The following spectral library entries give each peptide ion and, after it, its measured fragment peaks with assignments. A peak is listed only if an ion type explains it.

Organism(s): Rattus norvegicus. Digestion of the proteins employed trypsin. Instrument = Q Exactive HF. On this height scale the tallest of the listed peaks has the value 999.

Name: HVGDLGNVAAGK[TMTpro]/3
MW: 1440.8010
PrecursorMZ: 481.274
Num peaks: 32
110.071 100 immonium H
115.086 56 int(AA-CO)
143.081 37 int(AA)
143.118 11 int(LG-CO)
171.113 13 int(LG)
172.072 53 int(GN)
209.140 75 a2
226.164 15 y1(2+)
237.134 97 b2
254.674 13 y2(2+)
285.156 10 int(LGN)
305.214 36 whole tag
391.172 14 b4-H2O
409.183 123 b4
451.320 117 y1
494.272 29 a5
508.341 512 y2
522.267 156 b5
551.293 17 a6
561.277 15 b6-H2O
579.289 248 b6
579.378 402 y3
650.415 168 y4
665.336 90 a7
675.320 32 b7-H2O
676.304 46 b7-NH3
693.331 999 b7
764.406 72 a8
775.374 17 b8-NH3
792.399 193 b8
846.409 10 b9-NH3
863.435 41 b9
Est. probability: 99%

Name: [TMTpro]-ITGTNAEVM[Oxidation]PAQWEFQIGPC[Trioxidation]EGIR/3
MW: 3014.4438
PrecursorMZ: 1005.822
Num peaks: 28
175.119 324 y1
288.203 57 y2
297.156 137 int(PAQ)
305.214 43 whole tag
316.130 41 int(M[Oxidation]PA)
345.224 999 y3
390.304 37 a1
418.298 205 b1
444.190 35 int(QWE)
474.267 238 y4
519.346 46 b2
576.368 41 b3
612.278 61 int(PAQWE)
625.261 86 y5
677.416 83 b4
722.314 105 y6
773.448 65 b5-H2O
779.335 126 y7
791.459 179 b5
862.495 290 b6
892.419 67 y8
963.544 46 a7
991.538 487 b7
1062.613 35 a8
1090.607 352 b8
1219.622 37 b9-H2O
1237.642 336 b9
1719.867 34 b13
Est. probability: 90%

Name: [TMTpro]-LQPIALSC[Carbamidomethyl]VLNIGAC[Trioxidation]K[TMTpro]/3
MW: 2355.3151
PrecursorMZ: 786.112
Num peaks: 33
183.149 77 int(PI-CO)
185.128 17 int(IA)
200.139 32 int(LN-CO)
211.144 19 int(PI)
228.134 52 int(LN)
232.111 23 int(C[Carbamidomethyl]V-CO)
248.070 24 int(SC[Carbamidomethyl])
260.106 29 int(C[Carbamidomethyl]V)
282.181 37 int(PIA)
305.215 69 whole tag
347.138 27 int(SC[Carbamidomethyl]V)
418.299 102 b1
451.320 878 y1
460.222 18 int(LSC[Carbamidomethyl]V)
546.357 454 b2
584.302 39 y2-H2O
602.313 286 y2
643.410 92 b3
673.351 50 y3
712.360 16 y4-H2O
728.499 170 a4
730.372 153 y4
756.494 511 b4
827.531 999 b5
843.456 65 y5
940.615 457 b6
1009.636 127 b7-H2O
1027.647 178 b7
1070.583 19 y7
1187.677 64 b8
1286.747 50 b9
1399.830 17 b10
1626.958 67 b12
Est. probability: 90%

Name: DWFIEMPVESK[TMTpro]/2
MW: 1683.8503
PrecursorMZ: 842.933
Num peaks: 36
120.081 116 immonium F
159.092 44 immonium W
169.133 56 int(PV-CO)
197.128 33 int(PV)
215.139 11 int(IE-CO)
233.165 101 int(FI-CO)
243.134 39 int(IE)
261.160 85 int(FI)
274.119 180 a2
284.103 69 b2-H2O
302.113 620 b2
305.214 26 whole tag
306.160 28 int(WF-CO)
326.171 26 int(PVE)
328.169 15 int(MPV)
334.155 44 int(WF)
374.174 11 int(IEM)
390.202 82 int(FIE)
449.182 392 b3
451.320 128 y1
497.782 14 y6(2+)
534.271 15 a4
538.352 237 y2
562.266 81 b4
649.383 32 y3-H2O
663.313 34 a5
667.394 261 y3
691.308 58 b5
766.462 88 y4
822.349 10 b6
845.504 45 y5-H2O
863.515 999 y5
994.556 172 y6
1105.589 34 y7-H2O
1123.599 107 y7
1236.683 30 y8
Est. probability: 99%

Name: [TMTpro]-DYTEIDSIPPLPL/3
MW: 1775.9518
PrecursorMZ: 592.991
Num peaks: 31
136.076 82 immonium Y
167.118 51 int(PP-CO)
195.113 149 int(PP)
211.144 53 y2-H2O
229.118 42 int(ID)
229.155 936 y2
298.140 62 int(IDS-H2O)
305.214 38 whole tag
308.197 473 int(IPP)
316.151 21 int(IDS)
420.241 214 b1
421.280 18 y4-H2O
439.290 20 y4
536.344 567 y5
555.309 40 a2
583.304 204 b2
656.358 37 a3
666.342 321 b3-H2O
684.352 260 b3
785.399 127 a4
795.384 140 b4-H2O
813.394 999 b4
898.483 21 a5
926.478 128 b5
1041.505 187 b6
1100.541 24 a7
1110.528 317 b7-H2O
1128.538 216 b7
1213.626 26 a8
1223.612 60 b8-H2O
1241.625 35 b8
Est. probability: 99%